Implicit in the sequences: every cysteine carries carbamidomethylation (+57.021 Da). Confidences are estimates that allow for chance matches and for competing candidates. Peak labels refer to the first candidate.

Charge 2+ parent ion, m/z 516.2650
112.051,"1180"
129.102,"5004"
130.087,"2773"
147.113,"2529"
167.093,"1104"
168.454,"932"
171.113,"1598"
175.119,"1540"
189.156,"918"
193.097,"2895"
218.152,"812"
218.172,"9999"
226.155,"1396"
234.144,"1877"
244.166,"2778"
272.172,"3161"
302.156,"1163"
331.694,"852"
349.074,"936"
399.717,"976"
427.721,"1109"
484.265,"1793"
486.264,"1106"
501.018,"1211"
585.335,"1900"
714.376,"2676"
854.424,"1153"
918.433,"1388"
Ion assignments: 147.113 -> y1, 244.166 -> y2, 486.264 -> y4, 585.335 -> y5, 714.376 -> y6, 918.433 -> y8, 171.113 -> b2, 129.102 -> y1-H2O, 130.087 -> y1-NH3, 226.155 -> y2-H2O, 484.265 -> parent-CH4SO++
Matches:
- LGM(+15.99)EVNQPK [confident]
Molecular formula: C43H74N12O15S | Precursor mass error: +3.6 ppm | Share of listed intensity explained: 44% | Bonds covered: 7 of 8 | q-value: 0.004 | Source protein: Regulator of nonsense transcripts 2 (UPF2, Q9HAU5) | Species: Homo sapiens | Residues the ladder does not order: N6-Q7

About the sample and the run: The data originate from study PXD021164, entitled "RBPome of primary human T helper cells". The sample originates from Homo sapiens. Experimental condition: material: induced regulatory CD4+ T cells; treatment: UV crosslinking; extract: oligo-dT RNA interactome capture eluate, RNase treated. The digest was prepared with trypsin. Instrument and fragmentation method: Q Exactive HF, HCD.